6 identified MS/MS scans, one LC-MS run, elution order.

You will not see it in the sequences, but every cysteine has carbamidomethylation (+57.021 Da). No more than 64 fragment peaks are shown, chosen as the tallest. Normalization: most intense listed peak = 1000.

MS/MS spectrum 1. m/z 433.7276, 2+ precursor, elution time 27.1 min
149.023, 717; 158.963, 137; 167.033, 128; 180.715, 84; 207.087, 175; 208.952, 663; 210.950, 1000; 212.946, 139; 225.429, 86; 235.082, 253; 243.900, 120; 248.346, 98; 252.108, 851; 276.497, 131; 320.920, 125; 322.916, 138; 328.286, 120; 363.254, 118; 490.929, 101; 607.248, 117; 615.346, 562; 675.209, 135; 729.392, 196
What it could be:
#1 HNPATQAK - probable
Modifications: none
Molecular formula: C36H59N13O12
Bonds covered: 2 of 7
Residues the ladder does not order: P3-K8
Ions assigned:
149.023, 717 unassigned; 158.963, 137 unassigned; 167.033, 128 unassigned; 180.715, 84 unassigned; 207.087, 175 unassigned; 208.952, 663 unassigned; 210.950, 1000 unassigned; 212.946, 139 unassigned; 225.429, 86 unassigned; 235.082, 253 b2-NH3; 243.900, 120 unassigned; 248.346, 98 unassigned; 252.108, 851 b2; 276.497, 131 unassigned; 320.920, 125 unassigned; 322.916, 138 unassigned; 328.286, 120 unassigned; 363.254, 118 unassigned; 490.929, 101 unassigned; 607.248, 117 unassigned; 615.346, 562 y6; 675.209, 135 unassigned; 729.392, 196 y7

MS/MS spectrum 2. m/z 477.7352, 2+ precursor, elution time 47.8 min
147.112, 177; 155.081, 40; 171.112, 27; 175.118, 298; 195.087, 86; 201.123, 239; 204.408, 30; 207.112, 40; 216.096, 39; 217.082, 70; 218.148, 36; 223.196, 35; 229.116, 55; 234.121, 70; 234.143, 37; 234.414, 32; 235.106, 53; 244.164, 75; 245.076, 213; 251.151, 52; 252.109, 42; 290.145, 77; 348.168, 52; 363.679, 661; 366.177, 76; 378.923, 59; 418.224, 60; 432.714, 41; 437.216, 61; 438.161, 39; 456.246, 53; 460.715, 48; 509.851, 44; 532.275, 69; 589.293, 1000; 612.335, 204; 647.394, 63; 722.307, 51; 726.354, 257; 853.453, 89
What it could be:
#1 DIHGLEDR - confident
Modifications: none
Molecular formula: C39H63N13O15
Bonds covered: 5 of 7
Residues the ladder does not order: D1-I2, L5-E6
Ions assigned:
147.112, 177 unassigned; 155.081, 40 unassigned; 171.112, 27 int(GL); 175.118, 298 y1; 195.087, 86 int(HG); 201.123, 239 a2; 204.408, 30 unassigned; 207.112, 40 unassigned; 216.096, 39 unassigned; 217.082, 70 int(ED-CO); 218.148, 36 unassigned; 223.196, 35 unassigned; 229.116, 55 b2; 234.121, 70 unassigned; 234.143, 37 unassigned; 234.414, 32 unassigned; 235.106, 53 unassigned; 244.164, 75 unassigned; 245.076, 213 int(ED); 251.151, 52 int(IH); 252.109, 42 unassigned; 290.145, 77 y2; 348.168, 52 b3-H2O; 363.679, 661 y6++; 366.177, 76 b3; 378.923, 59 unassigned; 418.224, 60 unassigned; 432.714, 41 unassigned; 437.216, 61 int(HGLE); 438.161, 39 unassigned; 456.246, 53 unassigned; 460.715, 48 unassigned; 509.851, 44 unassigned; 532.275, 69 y4; 589.293, 1000 y5; 612.335, 204 unassigned; 647.394, 63 unassigned; 722.307, 51 unassigned; 726.354, 257 y6; 853.453, 89 unassigned

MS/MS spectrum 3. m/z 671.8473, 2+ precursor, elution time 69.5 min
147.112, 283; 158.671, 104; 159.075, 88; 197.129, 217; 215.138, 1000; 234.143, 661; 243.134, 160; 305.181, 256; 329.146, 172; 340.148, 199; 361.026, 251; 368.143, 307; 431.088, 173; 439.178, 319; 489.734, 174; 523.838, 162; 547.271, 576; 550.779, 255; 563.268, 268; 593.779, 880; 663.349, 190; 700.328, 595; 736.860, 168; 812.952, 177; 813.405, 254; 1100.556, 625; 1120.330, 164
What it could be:
#1 EISSLIHEASEK - probable
Modifications: none
Molecular formula: C57H95N15O22
Bonds covered: 5 of 11
Residues the ladder does not order: E1-I2, S3-L5, E8-E11
Ions assigned:
147.112, 283 y1; 158.671, 104 unassigned; 159.075, 88 unassigned; 197.129, 217 unassigned; 215.138, 1000 a2; 234.143, 661 unassigned; 243.134, 160 b2; 305.181, 256 unassigned; 329.146, 172 unassigned; 340.148, 199 unassigned; 361.026, 251 unassigned; 368.143, 307 unassigned; 431.088, 173 unassigned; 439.178, 319 unassigned; 489.734, 174 unassigned; 523.838, 162 unassigned; 547.271, 576 unassigned; 550.779, 255 y10++; 563.268, 268 y5; 593.779, 880 unassigned; 663.349, 190 unassigned; 700.328, 595 y6; 736.860, 168 unassigned; 812.952, 177 unassigned; 813.405, 254 y7; 1100.556, 625 y10; 1120.330, 164 unassigned

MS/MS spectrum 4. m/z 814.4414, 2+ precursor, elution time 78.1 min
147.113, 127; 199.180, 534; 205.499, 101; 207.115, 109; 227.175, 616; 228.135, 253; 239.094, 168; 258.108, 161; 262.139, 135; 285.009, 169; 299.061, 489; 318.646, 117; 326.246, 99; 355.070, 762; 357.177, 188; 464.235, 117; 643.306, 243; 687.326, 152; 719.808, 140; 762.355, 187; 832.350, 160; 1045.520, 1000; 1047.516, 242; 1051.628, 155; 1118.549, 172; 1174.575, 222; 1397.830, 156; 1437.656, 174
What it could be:
#1 LLVQEPYHAITTDK - confident
Modifications: none
Molecular formula: C74H118N18O23
Bonds covered: 7 of 13
Residues the ladder does not order: P6-I10
Ions assigned:
147.113, 127 y1; 199.180, 534 a2; 205.499, 101 unassigned; 207.115, 109 unassigned; 227.175, 616 b2; 228.135, 253 int(VQ); 239.094, 168 unassigned; 258.108, 161 int(QE); 262.139, 135 y2; 285.009, 169 unassigned; 299.061, 489 unassigned; 318.646, 117 unassigned; 326.246, 99 b3; 355.070, 762 unassigned; 357.177, 188 int(VQE); 464.235, 117 y4; 643.306, 243 y11-NH3++; 687.326, 152 unassigned; 719.808, 140 unassigned; 762.355, 187 unassigned; 832.350, 160 unassigned; 1045.520, 1000 y9; 1047.516, 242 unassigned; 1051.628, 155 unassigned; 1118.549, 172 unassigned; 1174.575, 222 y10; 1397.830, 156 unassigned; 1437.656, 174 unassigned

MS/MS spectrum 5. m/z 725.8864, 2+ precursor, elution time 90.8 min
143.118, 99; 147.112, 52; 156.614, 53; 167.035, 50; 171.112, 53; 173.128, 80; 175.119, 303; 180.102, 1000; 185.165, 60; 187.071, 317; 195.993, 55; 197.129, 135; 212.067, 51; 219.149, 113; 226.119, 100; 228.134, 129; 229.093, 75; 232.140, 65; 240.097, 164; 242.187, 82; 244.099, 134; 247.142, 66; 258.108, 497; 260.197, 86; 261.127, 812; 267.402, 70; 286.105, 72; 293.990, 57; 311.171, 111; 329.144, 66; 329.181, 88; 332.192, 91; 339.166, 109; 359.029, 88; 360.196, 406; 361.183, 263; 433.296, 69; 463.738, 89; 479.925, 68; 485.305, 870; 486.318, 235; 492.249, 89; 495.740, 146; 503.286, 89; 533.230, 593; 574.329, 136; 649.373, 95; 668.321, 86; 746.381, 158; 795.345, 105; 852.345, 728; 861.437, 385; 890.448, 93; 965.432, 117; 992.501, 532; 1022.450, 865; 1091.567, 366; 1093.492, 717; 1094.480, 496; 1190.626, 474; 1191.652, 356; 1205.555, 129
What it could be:
#1 LM(+15.99)VVSEQYPQLK - confident
Modifications: oxidation on M2
Molecular formula: C65H107N15O20S
Bonds covered: 6 of 11
Residues the ladder does not order: L1-M2, S5-Y8, P9-Q10
Ions assigned:
143.118, 99 unassigned; 147.112, 52 y1; 156.614, 53 unassigned; 167.035, 50 unassigned; 171.112, 53 unassigned; 173.128, 80 unassigned; 175.119, 303 unassigned; 180.102, 1000 unassigned; 185.165, 60 unassigned; 187.071, 317 unassigned; 195.993, 55 unassigned; 197.129, 135 b2-CH4SO; 212.067, 51 unassigned; 219.149, 113 unassigned; 226.119, 100 unassigned; 228.134, 129 unassigned; 229.093, 75 unassigned; 232.140, 65 unassigned; 240.097, 164 unassigned; 242.187, 82 y2-H2O; 244.099, 134 unassigned; 247.142, 66 unassigned; 258.108, 497 unassigned; 260.197, 86 y2; 261.127, 812 b2; 267.402, 70 unassigned; 286.105, 72 unassigned; 293.990, 57 unassigned; 311.171, 111 unassigned; 329.144, 66 unassigned; 329.181, 88 unassigned; 332.192, 91 unassigned; 339.166, 109 unassigned; 359.029, 88 unassigned; 360.196, 406 b3; 361.183, 263 unassigned; 433.296, 69 unassigned; 463.738, 89 unassigned; 479.925, 68 unassigned; 485.305, 870 y4; 486.318, 235 unassigned; 492.249, 89 unassigned; 495.740, 146 unassigned; 503.286, 89 unassigned; 533.230, 593 unassigned; 574.329, 136 unassigned; 649.373, 95 unassigned; 668.321, 86 unassigned; 746.381, 158 unassigned; 795.345, 105 unassigned; 852.345, 728 unassigned; 861.437, 385 unassigned; 890.448, 93 unassigned; 965.432, 117 unassigned; 992.501, 532 y8; 1022.450, 865 unassigned; 1091.567, 366 y9; 1093.492, 717 unassigned; 1094.480, 496 unassigned; 1190.626, 474 y10; 1191.652, 356 unassigned; 1205.555, 129 unassigned
Probable second peptide in the scan: EGAVAGIGFDGDADR [z=2] - y1 175.119, b2 187.071, b3 258.108, y3 361.183, y5 533.230, y8 852.345, y9 965.432, y10 1022.450, y11 1093.492

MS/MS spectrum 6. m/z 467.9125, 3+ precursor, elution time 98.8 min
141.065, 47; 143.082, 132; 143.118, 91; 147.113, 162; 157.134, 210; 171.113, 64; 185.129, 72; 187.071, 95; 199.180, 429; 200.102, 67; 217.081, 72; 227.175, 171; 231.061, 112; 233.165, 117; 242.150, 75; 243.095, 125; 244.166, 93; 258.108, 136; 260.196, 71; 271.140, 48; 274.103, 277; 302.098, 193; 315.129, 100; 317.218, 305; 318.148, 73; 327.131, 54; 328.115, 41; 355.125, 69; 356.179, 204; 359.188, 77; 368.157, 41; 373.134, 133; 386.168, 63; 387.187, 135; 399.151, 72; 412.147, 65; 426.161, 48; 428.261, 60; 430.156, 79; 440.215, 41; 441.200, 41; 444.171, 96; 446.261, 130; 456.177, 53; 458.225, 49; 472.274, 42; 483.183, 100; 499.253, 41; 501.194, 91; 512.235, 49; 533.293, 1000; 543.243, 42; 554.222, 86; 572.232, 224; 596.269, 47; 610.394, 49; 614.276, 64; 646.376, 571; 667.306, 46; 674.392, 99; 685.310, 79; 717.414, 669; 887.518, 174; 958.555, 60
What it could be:
#1 AADDAAGLAISEGLK - confident
Modifications: none
Molecular formula: C59H100N16O23
Bonds covered: 13 of 14
Residues the ladder does not order: none
Ions assigned:
141.065, 47 unassigned; 143.082, 132 b2; 143.118, 91 int(GL-CO); 147.113, 162 y1; 157.134, 210 int(LA-CO); 171.113, 64 int(GL); 185.129, 72 int(LA); 187.071, 95 int(AD); 199.180, 429 unassigned; 200.102, 67 int(AAG); 217.081, 72 int(SE); 227.175, 171 unassigned; 231.061, 112 int(DD); 233.165, 117 unassigned; 242.150, 75 int(AGL); 243.095, 125 unassigned; 244.166, 93 unassigned; 258.108, 136 b3; 260.196, 71 y2; 271.140, 48 unassigned; 274.103, 277 int(SEG); 302.098, 193 int(ADD); 315.129, 100 int(DAAG); 317.218, 305 y3; 318.148, 73 unassigned; 327.131, 54 unassigned; 328.115, 41 unassigned; 355.125, 69 b4-H2O; 356.179, 204 unassigned; 359.188, 77 unassigned; 368.157, 41 unassigned; 373.134, 133 b4; 386.168, 63 unassigned; 387.187, 135 int(ISEG); 399.151, 72 unassigned; 412.147, 65 unassigned; 426.161, 48 b5-H2O; 428.261, 60 unassigned; 430.156, 79 unassigned; 440.215, 41 unassigned; 441.200, 41 unassigned; 444.171, 96 b5; 446.261, 130 y4; 456.177, 53 unassigned; 458.225, 49 unassigned; 472.274, 42 unassigned; 483.183, 100 unassigned; 499.253, 41 unassigned; 501.194, 91 unassigned; 512.235, 49 unassigned; 533.293, 1000 y5; 543.243, 42 unassigned; 554.222, 86 b7-H2O; 572.232, 224 b7; 596.269, 47 unassigned; 610.394, 49 unassigned; 614.276, 64 unassigned; 646.376, 571 y6; 667.306, 46 b8-H2O; 674.392, 99 unassigned; 685.310, 79 b8; 717.414, 669 y7; 887.518, 174 y9; 958.555, 60 y10

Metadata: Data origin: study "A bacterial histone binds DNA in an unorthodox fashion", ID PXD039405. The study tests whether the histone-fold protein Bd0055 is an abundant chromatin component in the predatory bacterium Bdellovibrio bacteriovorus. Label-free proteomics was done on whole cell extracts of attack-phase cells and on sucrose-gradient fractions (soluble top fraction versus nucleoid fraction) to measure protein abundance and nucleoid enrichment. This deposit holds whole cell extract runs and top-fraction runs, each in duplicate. Sample details: organism: Bdellovibrio bacteriovorus; material: cells; extract: whole cell extract; method: Q Exactive, HCD, 120 min gradient. Digestion: trypsin. Method used for fragmentation: HCD.